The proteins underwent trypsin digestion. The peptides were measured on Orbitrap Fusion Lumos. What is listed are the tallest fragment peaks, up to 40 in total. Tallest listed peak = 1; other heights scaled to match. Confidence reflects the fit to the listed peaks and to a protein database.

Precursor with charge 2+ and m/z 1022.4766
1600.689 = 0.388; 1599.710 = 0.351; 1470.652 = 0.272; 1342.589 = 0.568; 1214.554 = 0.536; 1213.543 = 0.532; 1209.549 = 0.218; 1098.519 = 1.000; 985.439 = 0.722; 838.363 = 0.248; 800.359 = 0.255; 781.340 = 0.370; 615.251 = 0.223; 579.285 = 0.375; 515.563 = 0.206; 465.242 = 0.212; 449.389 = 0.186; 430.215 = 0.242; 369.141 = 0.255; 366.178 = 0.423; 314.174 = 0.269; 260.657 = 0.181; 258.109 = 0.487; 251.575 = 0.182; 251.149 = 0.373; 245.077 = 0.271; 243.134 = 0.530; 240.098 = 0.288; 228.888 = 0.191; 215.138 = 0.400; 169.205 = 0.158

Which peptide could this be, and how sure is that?
LHDVNSDGFLDEQELEAL
Posterior probability: 0.99
Runners-up: none in contention

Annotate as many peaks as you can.
- EL-CO internal, 215.138
- EQ-H2O internal, 240.098
- EL internal, 243.134
- DE internal, 245.077
- b2, 251.149
- EQ internal, 258.109
- y3-H2O, 314.174
- b3, 366.178
- b4, 465.242
- b5, 579.285
- b7, 781.340
- b14++, 800.359
- b8, 838.363
- b9, 985.439
- b10, 1098.519
- b11, 1213.543
- b11 M+1, 1214.554
- b12, 1342.589
- b13, 1470.652
- b14, 1599.710

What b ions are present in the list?
b2, b3, b4, b5, b7, b8, b9, b10, b11, b12, b13 and b14.